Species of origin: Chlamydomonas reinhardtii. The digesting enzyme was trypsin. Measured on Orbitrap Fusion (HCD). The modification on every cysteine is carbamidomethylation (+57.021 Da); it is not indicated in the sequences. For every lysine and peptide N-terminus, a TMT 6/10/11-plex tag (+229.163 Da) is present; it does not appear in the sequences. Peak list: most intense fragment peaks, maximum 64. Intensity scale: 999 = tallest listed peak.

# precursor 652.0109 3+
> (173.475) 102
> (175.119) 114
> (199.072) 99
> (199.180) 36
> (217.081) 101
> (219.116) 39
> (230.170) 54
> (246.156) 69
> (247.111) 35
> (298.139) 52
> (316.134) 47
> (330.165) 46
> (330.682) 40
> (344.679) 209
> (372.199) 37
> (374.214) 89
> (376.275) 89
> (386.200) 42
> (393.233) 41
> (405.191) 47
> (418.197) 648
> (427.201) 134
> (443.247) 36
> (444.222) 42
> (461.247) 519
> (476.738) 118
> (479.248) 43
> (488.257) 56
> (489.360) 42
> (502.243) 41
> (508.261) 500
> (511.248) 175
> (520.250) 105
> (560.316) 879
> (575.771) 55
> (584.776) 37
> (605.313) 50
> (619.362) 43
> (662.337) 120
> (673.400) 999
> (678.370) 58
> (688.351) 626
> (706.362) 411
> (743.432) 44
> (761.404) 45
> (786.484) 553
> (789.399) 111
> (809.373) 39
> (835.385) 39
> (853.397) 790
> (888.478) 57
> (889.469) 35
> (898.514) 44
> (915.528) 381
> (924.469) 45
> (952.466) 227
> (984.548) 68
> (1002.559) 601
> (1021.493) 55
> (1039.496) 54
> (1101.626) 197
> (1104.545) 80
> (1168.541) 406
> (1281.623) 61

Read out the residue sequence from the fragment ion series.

From precursor m/z 652.0109 and charge 3+, the neutral mass comes to 1953.011 Da.

y series, C-terminal end first, starting from the mass of water plus a proton (19.018):
y1 175.119: +156.101 = R
y2 246.156: +71.037 = A
y3 374.214: +128.058 = Q
y4 461.247: +87.033 = S
y5 560.316: +99.069 = V
y6 673.400: +113.084 = L/I
y7 786.484: +113.084 = L/I
y8 915.528: +129.044 = E
y9 1002.559: +87.031 = S
y10 1101.626: +99.067 = V
Intact peptide (MH+) less the final y ion: 852.39 = unidentified residues

b series, read from the N-terminus, beginning at a proton (1.007):
b1 393.233: +392.226 = Y with the terminal +229.16
b2 508.261: +115.028 = D
b3 605.313: +97.052 = P
b4 706.362: +101.049 = T
b5 853.397: +147.035 = M(+15.99)
b6 952.466: +99.069 = V
b7 1039.496: +87.030 = S
b8 1168.541: +129.045 = E
b9 1281.623: +113.082 = L/I

The peptide YDPTM[Oxidation]VSEILVSQAR is the match, with a theoretical mass of 1953.008 Da. Telling L from I takes more than these masses.

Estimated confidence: 0.99
Fragment assignments:
673.400: y6
560.316: y5
853.397: b5
688.351: b4-H2O
1002.559: y9
786.484: y7
461.247: y4
508.261: b2
706.362: b4
1168.541: b8
915.528: y8
952.466: b6
1101.626: y10
175.119: y1
789.399: b5-CH4SO
217.081: SE internal
199.072: SE-H2O internal
374.214: y3
1104.545: b8-CH4SO
246.156: y2
984.548: y9-H2O
1281.623: b9
678.370: a4
1021.493: b7-H2O
1039.496: b7
230.170: tag ion
605.313: b3
330.165: SEI internal
924.469: a6
444.222: y4-NH3
393.233: b1
219.116: M[Oxidation]V-CO internal
835.385: b5-H2O
443.247: SEIL internal
247.111: M[Oxidation]V internal